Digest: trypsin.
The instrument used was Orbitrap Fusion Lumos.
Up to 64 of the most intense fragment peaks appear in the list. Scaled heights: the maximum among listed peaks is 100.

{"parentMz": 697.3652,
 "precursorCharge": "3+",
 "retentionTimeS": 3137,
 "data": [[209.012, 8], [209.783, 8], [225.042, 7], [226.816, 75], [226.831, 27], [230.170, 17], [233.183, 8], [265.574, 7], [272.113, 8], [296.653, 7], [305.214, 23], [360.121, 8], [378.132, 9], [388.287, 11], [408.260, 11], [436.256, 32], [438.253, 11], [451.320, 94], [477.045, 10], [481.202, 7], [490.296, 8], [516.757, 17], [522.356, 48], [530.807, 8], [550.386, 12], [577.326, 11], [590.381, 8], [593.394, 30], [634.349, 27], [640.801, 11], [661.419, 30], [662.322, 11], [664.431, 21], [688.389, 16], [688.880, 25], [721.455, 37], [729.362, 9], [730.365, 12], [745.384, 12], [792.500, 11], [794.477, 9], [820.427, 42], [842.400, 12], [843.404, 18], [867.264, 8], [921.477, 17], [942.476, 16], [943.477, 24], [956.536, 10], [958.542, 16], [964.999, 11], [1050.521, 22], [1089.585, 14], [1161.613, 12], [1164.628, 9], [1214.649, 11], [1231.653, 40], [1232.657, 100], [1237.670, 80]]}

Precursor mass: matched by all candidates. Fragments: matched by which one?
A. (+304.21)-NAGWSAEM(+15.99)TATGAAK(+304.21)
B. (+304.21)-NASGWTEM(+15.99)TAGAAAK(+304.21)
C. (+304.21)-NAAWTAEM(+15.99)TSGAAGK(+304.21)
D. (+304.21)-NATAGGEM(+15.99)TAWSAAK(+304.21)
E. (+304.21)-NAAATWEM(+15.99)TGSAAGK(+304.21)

Option: B; peptide: (+304.21)-NASGWTEM(+15.99)TAGAAAK(+304.21). Counting the matched b and y ions gives 5 for A, 12 for B, 3 for C, 4 for D and 3 for E.

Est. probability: 0.99
Fragment matches:
cleaved tag 305.214
internal TEM(+15.99)-18 360.121
internal TEM(+15.99) 378.132
y1 451.320
b2 490.296
y2 522.356
b3 577.326
y3 593.394
b4 634.349
y4 664.431
y5 721.455
y6 792.500
b5 820.427
b6 921.477
b7 1050.521